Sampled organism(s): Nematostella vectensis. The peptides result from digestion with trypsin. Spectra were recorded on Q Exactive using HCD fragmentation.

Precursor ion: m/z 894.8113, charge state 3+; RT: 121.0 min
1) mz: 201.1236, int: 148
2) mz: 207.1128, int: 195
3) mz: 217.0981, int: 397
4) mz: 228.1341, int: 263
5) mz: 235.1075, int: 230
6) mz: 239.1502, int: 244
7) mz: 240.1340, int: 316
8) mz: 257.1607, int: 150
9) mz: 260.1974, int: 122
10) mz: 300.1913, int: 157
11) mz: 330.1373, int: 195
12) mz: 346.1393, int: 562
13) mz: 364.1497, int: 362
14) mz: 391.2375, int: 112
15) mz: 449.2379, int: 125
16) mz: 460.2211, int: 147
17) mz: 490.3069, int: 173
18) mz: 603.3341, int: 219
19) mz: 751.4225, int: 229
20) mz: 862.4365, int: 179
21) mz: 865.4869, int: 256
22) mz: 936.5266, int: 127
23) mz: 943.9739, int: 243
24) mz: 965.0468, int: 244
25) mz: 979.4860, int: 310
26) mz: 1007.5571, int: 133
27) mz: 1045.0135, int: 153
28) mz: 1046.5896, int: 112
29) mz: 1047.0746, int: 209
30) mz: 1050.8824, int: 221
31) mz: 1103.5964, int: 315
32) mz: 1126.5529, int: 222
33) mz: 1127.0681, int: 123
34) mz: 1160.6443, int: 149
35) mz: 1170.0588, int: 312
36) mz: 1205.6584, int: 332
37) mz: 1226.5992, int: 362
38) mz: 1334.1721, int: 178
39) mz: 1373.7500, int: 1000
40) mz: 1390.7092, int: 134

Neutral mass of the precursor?
Using (m/z − 1.00728) × 3, the mass is 2681.412 Da.

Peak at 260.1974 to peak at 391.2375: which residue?
They sit 131.0401 apart, and that matches methionine (M) (residue mass 131.0405).

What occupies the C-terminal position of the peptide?
It is lysine (K).

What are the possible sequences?
- FSEINYSLVQKPAPTAAFLDVMIK (confidence 0.99)

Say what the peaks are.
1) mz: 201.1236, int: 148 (internal-SL)
2) mz: 207.1128, int: 195 (a2)
3) mz: 217.0981, int: 397 (b2-H2O)
4) mz: 228.1341, int: 263 (internal-IN)
5) mz: 235.1075, int: 230 (b2)
6) mz: 239.1502, int: 244 (unassigned)
7) mz: 240.1340, int: 316 (unassigned)
8) mz: 257.1607, int: 150 (internal-QK)
9) mz: 260.1974, int: 122 (y2)
10) mz: 300.1913, int: 157 (internal-SLV)
11) mz: 330.1373, int: 195 (unassigned)
12) mz: 346.1393, int: 562 (b3-H2O)
13) mz: 364.1497, int: 362 (b3)
14) mz: 391.2375, int: 112 (y3)
15) mz: 449.2379, int: 125 (unassigned)
16) mz: 460.2211, int: 147 (unassigned)
17) mz: 490.3069, int: 173 (y4)
18) mz: 603.3341, int: 219 (y11++)
19) mz: 751.4225, int: 229 (y14++)
20) mz: 862.4365, int: 179 (unassigned)
21) mz: 865.4869, int: 256 (y7)
22) mz: 936.5266, int: 127 (y8)
23) mz: 943.9739, int: 243 (unassigned)
24) mz: 965.0468, int: 244 (y18++)
25) mz: 979.4860, int: 310 (unassigned)
26) mz: 1007.5571, int: 133 (y9)
27) mz: 1045.0135, int: 153 (unassigned)
28) mz: 1046.5896, int: 112 (y19++)
29) mz: 1047.0746, int: 209 (unassigned)
30) mz: 1050.8824, int: 221 (unassigned)
31) mz: 1103.5964, int: 315 (y20++)
32) mz: 1126.5529, int: 222 (unassigned)
33) mz: 1127.0681, int: 123 (unassigned)
34) mz: 1160.6443, int: 149 (unassigned)
35) mz: 1170.0588, int: 312 (unassigned)
36) mz: 1205.6584, int: 332 (y11)
37) mz: 1226.5992, int: 362 (unassigned)
38) mz: 1334.1721, int: 178 (unassigned)
39) mz: 1373.7500, int: 1000 (y13)
40) mz: 1390.7092, int: 134 (unassigned)

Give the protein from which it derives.
Bactericidal permeability-increasing protein (NEMVEDRAFT_v1g170435, A7SGM5), residues 221 to 244.